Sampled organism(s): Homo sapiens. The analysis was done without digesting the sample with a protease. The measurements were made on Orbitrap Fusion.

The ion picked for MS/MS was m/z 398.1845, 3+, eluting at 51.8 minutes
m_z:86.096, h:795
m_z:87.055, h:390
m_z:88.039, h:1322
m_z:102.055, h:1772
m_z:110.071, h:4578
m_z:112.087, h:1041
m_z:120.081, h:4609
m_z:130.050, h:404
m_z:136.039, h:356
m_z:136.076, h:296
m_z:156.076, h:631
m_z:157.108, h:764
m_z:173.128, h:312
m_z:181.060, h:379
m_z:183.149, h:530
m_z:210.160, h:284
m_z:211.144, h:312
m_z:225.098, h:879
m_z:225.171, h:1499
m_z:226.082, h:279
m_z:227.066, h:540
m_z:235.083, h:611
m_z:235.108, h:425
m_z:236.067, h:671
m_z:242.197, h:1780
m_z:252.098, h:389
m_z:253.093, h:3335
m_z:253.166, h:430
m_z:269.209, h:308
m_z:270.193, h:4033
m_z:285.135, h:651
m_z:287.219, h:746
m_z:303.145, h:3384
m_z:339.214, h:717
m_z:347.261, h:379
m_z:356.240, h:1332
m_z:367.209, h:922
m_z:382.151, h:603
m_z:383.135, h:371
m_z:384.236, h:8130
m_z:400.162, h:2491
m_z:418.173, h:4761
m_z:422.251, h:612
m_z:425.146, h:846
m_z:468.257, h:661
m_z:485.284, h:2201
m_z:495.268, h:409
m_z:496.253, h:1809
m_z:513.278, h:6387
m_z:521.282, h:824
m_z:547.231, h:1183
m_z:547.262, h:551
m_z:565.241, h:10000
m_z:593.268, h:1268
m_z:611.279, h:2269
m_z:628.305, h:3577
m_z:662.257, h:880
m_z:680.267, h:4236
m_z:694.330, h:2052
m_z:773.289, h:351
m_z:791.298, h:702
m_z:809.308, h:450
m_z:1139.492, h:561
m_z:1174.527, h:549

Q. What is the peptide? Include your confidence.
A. RLNEDFDHF (almost certain, 99%)

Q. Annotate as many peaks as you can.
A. 565.241 (y4), 384.236 (b3), 513.278 (b4), 418.173 (y3), 120.081 (immonium F), 110.071 (immonium H), 680.267 (y5), 270.193 (b2), 628.305 (b5), 303.145 (y2), 253.093 (int DH), 400.162 (y3-H2O), 611.279 (b5-NH3), 485.284 (a4), 496.253 (b4-NH3), 242.197 (a2), 102.055 (immonium E), 356.240 (a3), 88.039 (immonium D), 547.231 (y4-H2O), 112.087 (immonium R-NH3), 367.209 (b3-NH3), 662.257 (y5-H2O), 225.098 (int DH-CO), 86.096 (immonium L/I), 791.298 (y6-H2O), 285.135 (y2-H2O), 809.308 (y6), 253.166 (b2-NH3), 495.268 (b4-H2O), 87.055 (immonium N)

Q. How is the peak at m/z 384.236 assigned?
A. Peak m/z 384.236 -> b3: the first 3 residues (RLN), charge 1+.